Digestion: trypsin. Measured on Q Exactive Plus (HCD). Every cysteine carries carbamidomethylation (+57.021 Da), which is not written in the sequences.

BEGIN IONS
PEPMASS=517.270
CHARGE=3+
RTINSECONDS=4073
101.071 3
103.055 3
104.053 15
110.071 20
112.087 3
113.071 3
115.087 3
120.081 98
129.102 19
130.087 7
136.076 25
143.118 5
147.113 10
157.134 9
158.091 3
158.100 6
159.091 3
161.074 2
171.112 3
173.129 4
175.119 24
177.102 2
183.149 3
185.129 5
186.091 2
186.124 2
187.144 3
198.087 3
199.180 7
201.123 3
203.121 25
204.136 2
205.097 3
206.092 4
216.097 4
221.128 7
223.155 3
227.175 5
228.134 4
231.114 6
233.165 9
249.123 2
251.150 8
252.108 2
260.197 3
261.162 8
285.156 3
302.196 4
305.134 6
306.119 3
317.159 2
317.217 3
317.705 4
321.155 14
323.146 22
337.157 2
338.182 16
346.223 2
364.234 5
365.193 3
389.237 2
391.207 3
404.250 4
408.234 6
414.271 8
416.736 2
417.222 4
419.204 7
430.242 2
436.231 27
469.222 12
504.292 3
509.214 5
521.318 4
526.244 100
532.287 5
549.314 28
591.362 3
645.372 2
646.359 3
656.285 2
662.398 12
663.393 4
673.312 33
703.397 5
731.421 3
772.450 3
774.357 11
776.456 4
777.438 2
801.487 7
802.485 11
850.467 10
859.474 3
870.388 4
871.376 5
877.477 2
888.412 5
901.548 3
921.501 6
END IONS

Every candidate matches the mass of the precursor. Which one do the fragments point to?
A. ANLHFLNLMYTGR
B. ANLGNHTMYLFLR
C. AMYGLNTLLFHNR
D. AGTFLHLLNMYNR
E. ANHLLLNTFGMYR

Chosen: E (ANHLLLNTFGMYR).

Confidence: 0.99
Fragment ions:
175.119 y(1)
338.182 y(2)
469.222 y(3)
526.244 y(4)
673.312 y(5)
337.157 y(5)^2
774.357 y(6)
323.146 b(3)
436.231 b(4)
549.314 b(5)
662.398 b(6)
321.155 y(2)-NH3
509.214 y(4)-NH3
656.285 y(5)-NH3
870.388 y(7)-H2O
871.376 y(7)-NH3
305.134 b(3)-H2O
306.119 b(3)-NH3
419.204 b(4)-NH3
532.287 b(5)-NH3
645.372 b(6)-NH3
859.474 b(8)-H2O
430.242 b(8)-H2O^2
158.091 a(2)
408.234 a(4)
521.318 a(5)
177.102 internal FG-CO
198.087 internal NT-H2O
199.180 internal LL-CO
205.097 internal FG
216.097 internal NT
221.128 internal TF-CO
223.155 internal HL-CO
227.175 internal LL
228.134 internal LN
231.114 internal TF-H2O
249.123 internal TF
251.150 internal HL
252.108 internal NH
364.234 internal HLL
365.193 internal NHL
104.053 immonium M
110.071 immonium H
112.087 immonium R-NH3
120.081 immonium F
136.076 immonium Y
Looks chimeric with: LAFNSLLEK, 2+, precursor 517.80. Ions: y(1) 147.113, b(2) 185.129, y(3) 389.237, b(6) 646.359, y(6) 703.397, y(7) 850.467, y(8) 921.501